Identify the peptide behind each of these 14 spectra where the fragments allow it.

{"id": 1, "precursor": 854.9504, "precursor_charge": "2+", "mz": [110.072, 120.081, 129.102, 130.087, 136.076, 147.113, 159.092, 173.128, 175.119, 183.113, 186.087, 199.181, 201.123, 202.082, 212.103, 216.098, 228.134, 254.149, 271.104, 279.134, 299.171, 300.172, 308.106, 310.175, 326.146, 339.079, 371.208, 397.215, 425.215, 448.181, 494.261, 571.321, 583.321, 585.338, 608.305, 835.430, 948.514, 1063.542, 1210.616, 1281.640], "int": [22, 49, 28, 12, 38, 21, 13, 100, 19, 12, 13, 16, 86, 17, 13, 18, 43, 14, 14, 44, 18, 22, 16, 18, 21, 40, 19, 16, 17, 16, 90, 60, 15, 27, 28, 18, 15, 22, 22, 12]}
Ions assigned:
147.113: y1
310.175: y2
494.261: y4
608.305: y5
835.430: y7
948.514: y8
1063.542: y9
1210.616: y10
1281.640: y11
201.123: b2
129.102: y1-H2O
130.087: y1-NH3
183.113: b2-H2O
173.128: a2
186.087: NA internal
212.103: NP internal
228.134: IN internal
299.171: INA internal
448.181: NAFD internal
120.081: imm. F
136.076: imm. Y
Putative IDs: {"TVINAFDLNLNPSYK": "90%", "TVLNAFDLNLNPSYK": "10%"}
Molecular formula: C78H121N19O24
Calculated mass: 1707.8832 Da
Error: +1.8 ppm
Order not shown by the fragments: T1-V2, I3-N4, N9-L10, P12-S13

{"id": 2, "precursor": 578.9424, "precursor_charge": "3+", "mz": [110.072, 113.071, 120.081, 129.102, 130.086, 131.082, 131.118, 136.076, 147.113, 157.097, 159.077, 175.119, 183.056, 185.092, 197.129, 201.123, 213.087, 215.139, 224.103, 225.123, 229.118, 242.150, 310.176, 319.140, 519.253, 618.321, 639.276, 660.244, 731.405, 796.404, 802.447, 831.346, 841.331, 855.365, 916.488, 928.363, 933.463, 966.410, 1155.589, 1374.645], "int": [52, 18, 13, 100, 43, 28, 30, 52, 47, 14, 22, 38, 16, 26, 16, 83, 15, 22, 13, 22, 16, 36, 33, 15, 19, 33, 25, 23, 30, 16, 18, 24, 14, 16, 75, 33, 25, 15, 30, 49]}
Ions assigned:
147.113: y1
310.176: y2
796.404: y6
933.463: y7
1374.645: y11
159.077: b2
129.102: y1-H2O
130.086: y1-NH3
131.082: a2
110.072: imm. H
136.076: imm. Y
Putative IDs: {"GTTTPDTQHNLC[Carbamidomethyl]VYK": "90%"}
Molecular formula: C73H115N21O26S
Calculated mass: 1733.8043 Da
Error: +0.6 ppm
Order not shown by the fragments: G1-T2, P5-Q8, N10-V13

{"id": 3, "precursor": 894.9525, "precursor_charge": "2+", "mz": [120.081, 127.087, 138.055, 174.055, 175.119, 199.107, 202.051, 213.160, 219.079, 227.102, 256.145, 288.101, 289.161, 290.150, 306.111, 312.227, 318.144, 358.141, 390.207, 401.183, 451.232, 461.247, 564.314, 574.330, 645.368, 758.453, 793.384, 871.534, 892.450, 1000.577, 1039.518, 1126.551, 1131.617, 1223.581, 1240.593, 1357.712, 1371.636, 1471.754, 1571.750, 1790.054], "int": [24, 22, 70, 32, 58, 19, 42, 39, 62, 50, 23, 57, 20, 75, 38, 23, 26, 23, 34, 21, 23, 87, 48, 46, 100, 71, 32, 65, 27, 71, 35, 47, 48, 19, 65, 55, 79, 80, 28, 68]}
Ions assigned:
175.119: y1
289.161: y3
390.207: y4
461.247: y5
574.330: y6
645.368: y7
758.453: y8
871.534: y9
1000.577: y10
1131.617: y11
1357.712: y13
1471.754: y15
318.144: b2
290.150: a2
199.107: PE-CO internal
227.102: PE internal
358.141: PEM internal
Putative IDs: {"W[Dioxidation]VGGPEMELIAIATGGR": "90%"}
Molecular formula: C78H125N21O25S
Calculated mass: 1787.8876 Da
Error: +1.6 ppm
Order not shown by the fragments: W1-V2, P5-E6

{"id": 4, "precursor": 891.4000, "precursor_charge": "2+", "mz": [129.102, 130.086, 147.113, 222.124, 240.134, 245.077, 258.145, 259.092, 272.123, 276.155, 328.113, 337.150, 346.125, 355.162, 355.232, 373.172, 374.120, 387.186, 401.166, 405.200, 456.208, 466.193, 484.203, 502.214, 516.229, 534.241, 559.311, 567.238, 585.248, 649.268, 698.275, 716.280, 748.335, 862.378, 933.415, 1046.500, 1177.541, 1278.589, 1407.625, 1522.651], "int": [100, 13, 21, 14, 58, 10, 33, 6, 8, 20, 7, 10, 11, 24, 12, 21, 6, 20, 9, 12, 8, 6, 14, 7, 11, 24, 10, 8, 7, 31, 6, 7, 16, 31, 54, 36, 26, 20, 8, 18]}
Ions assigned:
147.113: y1
276.155: y2
405.200: y3
534.241: y4
649.268: y5
748.335: y6
862.378: y7
933.415: y8
1046.500: y9
1177.541: y10
1278.589: y11
1407.625: y12
1522.651: y13
258.145: b2
373.172: b3
502.214: b4
129.102: y1-H2O
130.086: y1-NH3
387.186: y3-H2O
516.229: y4-H2O
240.134: b2-H2O
355.162: b3-H2O
484.203: b4-H2O
585.248: b5-H2O
245.077: DE internal
259.092: EE internal
328.113: DET-H2O internal
346.125: DET internal
374.120: DEE internal
Putative IDs: {"EKDETMLANVDEEEK via the M+2 peak": "90%"}
Molecular formula: C72H118N18O32S
Calculated mass: 1778.7880 Da
Protein match: Probable ribosome production factor 1 (LOC118262619, A0A9R0EFQ5)
Order not shown by the fragments: E1-K2

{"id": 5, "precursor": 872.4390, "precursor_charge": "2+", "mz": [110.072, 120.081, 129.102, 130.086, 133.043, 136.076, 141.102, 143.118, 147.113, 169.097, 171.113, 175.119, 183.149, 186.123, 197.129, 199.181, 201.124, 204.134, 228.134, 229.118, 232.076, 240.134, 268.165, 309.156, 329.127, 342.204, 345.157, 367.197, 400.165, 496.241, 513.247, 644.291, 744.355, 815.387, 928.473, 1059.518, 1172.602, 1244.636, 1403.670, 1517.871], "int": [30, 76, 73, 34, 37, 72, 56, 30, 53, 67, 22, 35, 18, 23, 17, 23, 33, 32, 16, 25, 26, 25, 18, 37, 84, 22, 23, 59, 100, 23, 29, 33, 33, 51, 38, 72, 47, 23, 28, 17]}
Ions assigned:
147.113: y1
204.134: y2
367.197: y3
496.241: y4
744.355: y6
815.387: y7
928.473: y8
1059.518: y9
1172.602: y10
1403.670: y12
171.113: b2
268.165: b3
129.102: y1-H2O
130.086: y1-NH3
186.123: y2-H2O
143.118: a2
141.102: AP-CO internal
169.097: AP internal
232.076: AC[Carbamidomethyl] internal
240.134: APA internal
329.127: PAC[Carbamidomethyl] internal
345.157: C[Carbamidomethyl]AI internal
400.165: APAC[Carbamidomethyl] internal
513.247: PAC[Carbamidomethyl]AI internal
644.291: PAC[Carbamidomethyl]AIM internal
120.081: imm. F
133.043: imm. C(cam)
136.076: imm. Y
Putative IDs: {"VAPAC[Carbamidomethyl]AIMIATFEYGK via the M+2 peak": "99%"}
Molecular formula: C79H124N18O22S2
Calculated mass: 1740.8579 Da
Order not shown by the fragments: V1-A2, C5-A6, T11-F12

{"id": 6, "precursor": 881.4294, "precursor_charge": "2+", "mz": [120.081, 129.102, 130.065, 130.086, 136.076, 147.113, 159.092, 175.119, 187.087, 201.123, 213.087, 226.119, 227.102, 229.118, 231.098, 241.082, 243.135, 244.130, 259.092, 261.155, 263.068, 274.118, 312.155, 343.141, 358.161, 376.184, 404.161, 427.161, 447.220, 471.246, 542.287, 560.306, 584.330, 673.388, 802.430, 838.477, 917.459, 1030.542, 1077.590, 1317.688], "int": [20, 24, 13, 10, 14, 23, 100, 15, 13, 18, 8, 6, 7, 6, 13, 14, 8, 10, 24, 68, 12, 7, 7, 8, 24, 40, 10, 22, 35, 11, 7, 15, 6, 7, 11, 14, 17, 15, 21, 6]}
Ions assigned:
147.113: y1
261.155: y2
376.184: y3
447.220: y4
560.306: y5
673.388: y6
802.430: y7
917.459: y8
1030.542: y9
1317.688: y12
259.092: b2
129.102: y1-H2O
130.086: y1-NH3
244.130: y2-NH3
241.082: b2-H2O
427.161: b3-H2O
231.098: a2
201.123: SL internal
229.118: LD internal
243.135: EL internal
274.118: WS internal
358.161: LDE internal
471.246: LLDE internal
159.092: imm. W
Putative IDs: {"EEWSSLLDELLAN[Deamidated]NK": "95%"}
Molecular formula: C77H120N18O29
Calculated mass: 1760.8469 Da
Error: -1.5 ppm
Order not shown by the fragments: S4-L6

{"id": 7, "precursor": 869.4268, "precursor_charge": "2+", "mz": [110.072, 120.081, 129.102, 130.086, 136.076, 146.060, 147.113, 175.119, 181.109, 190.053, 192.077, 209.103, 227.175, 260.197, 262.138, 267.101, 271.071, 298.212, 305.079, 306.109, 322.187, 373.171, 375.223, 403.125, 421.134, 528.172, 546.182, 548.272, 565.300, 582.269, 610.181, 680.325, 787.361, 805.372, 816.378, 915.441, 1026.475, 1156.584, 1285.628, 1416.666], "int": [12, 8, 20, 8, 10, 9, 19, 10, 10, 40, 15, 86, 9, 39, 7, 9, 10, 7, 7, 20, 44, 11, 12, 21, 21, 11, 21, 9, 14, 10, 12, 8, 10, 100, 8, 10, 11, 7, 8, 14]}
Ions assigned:
147.113: y1
262.138: y2
816.378: y8
915.441: y9
1156.584: y11
1285.628: y12
1416.666: y13
209.103: b2
322.187: b3
582.269: b5
129.102: y1-H2O
130.086: y1-NH3
373.171: y3-H2O
1026.475: y10-NH3
181.109: a2
110.072: imm. H
Putative IDs: {"AHIMEIQVN[Ammonia-loss]GGTIEDK": "65%"}

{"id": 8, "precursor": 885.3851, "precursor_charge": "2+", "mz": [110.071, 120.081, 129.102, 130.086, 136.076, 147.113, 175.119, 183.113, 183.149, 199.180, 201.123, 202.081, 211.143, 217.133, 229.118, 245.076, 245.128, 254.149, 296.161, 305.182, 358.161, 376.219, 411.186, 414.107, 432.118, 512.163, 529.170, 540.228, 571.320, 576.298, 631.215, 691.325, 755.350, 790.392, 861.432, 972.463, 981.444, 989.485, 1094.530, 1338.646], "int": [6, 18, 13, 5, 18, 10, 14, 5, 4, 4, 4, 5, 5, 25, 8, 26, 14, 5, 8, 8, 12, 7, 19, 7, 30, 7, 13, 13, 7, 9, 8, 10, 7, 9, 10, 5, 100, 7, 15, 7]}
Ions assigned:
175.119: y1
755.350: y6
981.444: y8
1094.530: y9
1338.646: y11
432.118: b4
529.170: b5
414.107: b4-H2O
183.149: LP-CO internal
202.081: SN internal
211.143: LP internal
217.133: PF-CO internal
245.128: PF internal
120.081: imm. F
136.076: imm. Y
Putative IDs: {"C[Pyro-carbamidomethyl]SSNPFLPEC[Carbamidomethyl]LGSYR": "35%"}

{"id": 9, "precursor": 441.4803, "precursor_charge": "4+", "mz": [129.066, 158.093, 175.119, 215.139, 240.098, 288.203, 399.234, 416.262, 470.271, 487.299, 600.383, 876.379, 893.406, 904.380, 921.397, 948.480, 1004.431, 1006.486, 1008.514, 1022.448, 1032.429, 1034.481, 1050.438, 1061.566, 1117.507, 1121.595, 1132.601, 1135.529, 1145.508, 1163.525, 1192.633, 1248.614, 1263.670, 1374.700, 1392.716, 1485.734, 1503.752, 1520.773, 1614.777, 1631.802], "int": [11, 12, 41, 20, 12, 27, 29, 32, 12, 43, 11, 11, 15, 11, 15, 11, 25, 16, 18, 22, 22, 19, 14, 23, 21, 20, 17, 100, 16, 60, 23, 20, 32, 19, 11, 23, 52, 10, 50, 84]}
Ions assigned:
175.119: y1
288.203: y2
416.262: y3
487.299: y4
600.383: y5
1008.514: y8
1121.595: y9
1192.633: y10
1263.670: y11
1392.716: y12
1520.773: y13
1163.525: b10
158.093: y1-NH3
399.234: y3-NH3
470.271: y4-NH3
1374.700: y12-H2O
1503.752: y13-NH3
1631.802: y14-H2O
1145.508: b10-H2O
215.139: a2
1135.529: a10
Putative IDs: {"IEQEAALLQELAQLR + a calcium ion in place of two protons (+37.947 Da) (site open)": "90%"}
Protein match: Eukaryotic translation initiation factor 2A (LOC118262666, A0A9R0CV15)

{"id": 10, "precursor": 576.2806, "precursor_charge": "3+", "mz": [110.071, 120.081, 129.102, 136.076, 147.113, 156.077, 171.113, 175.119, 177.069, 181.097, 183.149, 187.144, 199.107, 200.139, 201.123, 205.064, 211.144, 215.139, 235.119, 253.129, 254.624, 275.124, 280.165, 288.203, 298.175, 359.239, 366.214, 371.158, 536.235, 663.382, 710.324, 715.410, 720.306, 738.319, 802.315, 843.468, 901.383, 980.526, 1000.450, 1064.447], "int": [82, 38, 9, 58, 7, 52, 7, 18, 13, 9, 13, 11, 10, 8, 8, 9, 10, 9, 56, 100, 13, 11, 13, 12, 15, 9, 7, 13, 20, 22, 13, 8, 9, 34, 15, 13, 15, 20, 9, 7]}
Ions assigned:
156.077: y1
253.129: y2
366.214: y3
663.382: y6
205.064: b2
802.315: b7
1064.447: b9
235.119: y2-H2O
738.319: b7-CH4SO
901.383: b8-CH4SO
1000.450: b9-CH4SO
177.069: a2
171.113: PT-CO internal
181.097: PT-H2O internal
183.149: LP-CO internal
199.107: PT internal
201.123: TV internal
211.144: LP internal
280.165: VPT-H2O internal
298.175: VPT internal
110.071: imm. H
120.081: imm. F
136.076: imm. Y
Putative IDs: {"M[Oxidation]GPEFSHYVPTVLPH": "85%"}
Molecular formula: C80H115N19O22S
Calculated mass: 1725.8185 Da
Error: +0.9 ppm
Order not shown by the fragments: M1-G2, P3-H7, Y8-V9, P10-V12

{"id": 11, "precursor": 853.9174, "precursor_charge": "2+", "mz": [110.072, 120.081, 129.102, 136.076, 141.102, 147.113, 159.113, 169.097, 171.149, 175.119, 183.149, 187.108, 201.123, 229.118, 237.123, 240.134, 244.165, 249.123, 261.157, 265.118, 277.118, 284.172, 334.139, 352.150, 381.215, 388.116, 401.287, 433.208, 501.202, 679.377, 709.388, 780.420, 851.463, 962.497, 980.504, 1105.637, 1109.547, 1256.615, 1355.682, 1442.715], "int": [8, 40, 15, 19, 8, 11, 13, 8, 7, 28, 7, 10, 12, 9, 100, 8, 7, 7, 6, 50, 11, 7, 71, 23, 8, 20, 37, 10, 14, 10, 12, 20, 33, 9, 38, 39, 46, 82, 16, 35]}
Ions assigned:
175.119: y1
401.287: y3
679.377: y5
780.420: y6
851.463: y7
980.504: y8
1109.547: y9
1256.615: y10
1355.682: y11
1442.715: y12
265.118: b2
352.150: b3
962.497: y8-H2O
334.139: b3-H2O
433.208: b4-H2O
237.123: a2
159.113: SV-CO internal
169.097: SV-H2O internal
187.108: SV internal
201.123: DL-CO internal
229.118: DL internal
249.123: FE-CO internal
277.118: FE internal
120.081: imm. F
136.076: imm. Y
Putative IDs: {"TYSVFEEATYDLLR": "99%"}
Molecular formula: C78H115N17O26
Calculated mass: 1705.8199 Da
Error: +0.2 ppm
Order not shown by the fragments: T1-Y2, Y10-D11

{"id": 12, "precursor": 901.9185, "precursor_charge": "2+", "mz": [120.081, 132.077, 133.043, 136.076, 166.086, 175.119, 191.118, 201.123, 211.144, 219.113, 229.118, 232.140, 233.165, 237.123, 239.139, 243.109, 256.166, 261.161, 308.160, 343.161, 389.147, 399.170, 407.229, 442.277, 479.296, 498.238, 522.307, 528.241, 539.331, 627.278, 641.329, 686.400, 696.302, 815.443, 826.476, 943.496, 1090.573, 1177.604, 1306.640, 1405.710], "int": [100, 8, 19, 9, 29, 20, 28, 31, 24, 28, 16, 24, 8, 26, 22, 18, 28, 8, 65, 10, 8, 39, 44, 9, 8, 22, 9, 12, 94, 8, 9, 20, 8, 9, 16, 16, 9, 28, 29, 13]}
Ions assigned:
166.086: y1
237.123: y2
229.118: b2
343.161: b3
528.241: b5
641.329: b6
219.113: y2-H2O
201.123: a2
120.081: imm. F
Putative IDs: {"DINQGLTSNM[Oxidation]SEIFAF": "85%"}
Molecular formula: C78H119N19O28S
Calculated mass: 1801.8193 Da
Error: +1.8 ppm
Order not shown by the fragments: D1-I2, Q4-G5, T7-F14

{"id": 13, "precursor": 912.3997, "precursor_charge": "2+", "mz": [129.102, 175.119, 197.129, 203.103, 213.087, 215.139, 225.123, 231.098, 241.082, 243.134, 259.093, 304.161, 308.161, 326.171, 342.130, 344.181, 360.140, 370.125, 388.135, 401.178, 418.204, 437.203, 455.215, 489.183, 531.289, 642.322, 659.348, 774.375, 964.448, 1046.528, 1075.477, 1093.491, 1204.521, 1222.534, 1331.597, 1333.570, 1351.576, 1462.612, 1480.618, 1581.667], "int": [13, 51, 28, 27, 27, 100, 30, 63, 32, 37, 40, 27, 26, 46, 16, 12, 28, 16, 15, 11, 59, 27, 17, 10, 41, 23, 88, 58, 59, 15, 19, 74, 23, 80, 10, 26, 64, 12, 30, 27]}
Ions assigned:
175.119: y1
304.161: y2
418.204: y3
531.289: y4
659.348: y5
774.375: y6
964.448: y7
1093.491: y8
1222.534: y9
1351.576: y10
1480.618: y11
1581.667: y12
243.134: b2
344.181: b3
401.178: y3-NH3
642.322: y5-NH3
1075.477: y8-H2O
1204.521: y9-H2O
1333.570: y10-H2O
1462.612: y11-H2O
225.123: b2-H2O
326.171: b3-H2O
455.215: b4-H2O
215.139: a2
203.103: TE-CO internal
213.087: TE-H2O internal
231.098: TE internal
241.082: EE-H2O internal
259.093: EE internal
342.130: TEE-H2O internal
360.140: TEE internal
370.125: EEE-H2O internal
388.135: EEE internal
489.183: TEEE internal
Putative IDs: {"ELTEEEEW[Trp->Kynurenin]DQLNER": "90%"}
Molecular formula: C75H114N20O33
Calculated mass: 1822.7857 Da
Error: -0.5 ppm
Order not shown by the fragments: E1-L2

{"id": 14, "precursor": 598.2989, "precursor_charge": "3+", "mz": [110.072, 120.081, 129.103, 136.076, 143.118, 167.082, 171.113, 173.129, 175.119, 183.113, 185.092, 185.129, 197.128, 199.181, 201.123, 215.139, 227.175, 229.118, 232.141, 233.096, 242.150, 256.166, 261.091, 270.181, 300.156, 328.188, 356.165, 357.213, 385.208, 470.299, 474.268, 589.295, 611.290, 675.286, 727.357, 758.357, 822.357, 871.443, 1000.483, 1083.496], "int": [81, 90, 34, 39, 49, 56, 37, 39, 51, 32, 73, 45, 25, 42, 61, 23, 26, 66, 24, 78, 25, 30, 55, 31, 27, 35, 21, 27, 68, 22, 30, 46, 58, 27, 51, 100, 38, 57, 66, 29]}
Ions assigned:
175.119: y1
675.286: y5
822.357: y6
261.091: b2
611.290: y5-CH4SO
758.357: y6-CH4SO
871.443: y7-CH4SO
1000.483: y8-CH4SO
356.165: b3-H2O
233.096: a2
242.150: AAV internal
256.166: IAA internal
300.156: AVE internal
110.072: imm. H
120.081: imm. F
Putative IDs: {"EMIIAAVELFSEHM[Oxidation]R via the M+1 peak": "70%"}

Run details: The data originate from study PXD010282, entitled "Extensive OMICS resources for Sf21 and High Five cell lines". Species in the dataset: Spodoptera frugiperda and Trichoplusia ni. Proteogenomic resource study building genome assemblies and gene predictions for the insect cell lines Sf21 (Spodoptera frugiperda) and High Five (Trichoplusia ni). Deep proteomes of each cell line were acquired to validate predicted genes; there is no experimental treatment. Proteolytic enzyme: trypsin. Multiply charged fragments may be listed at their singly charged m/z, since the data were charge-deconvoluted.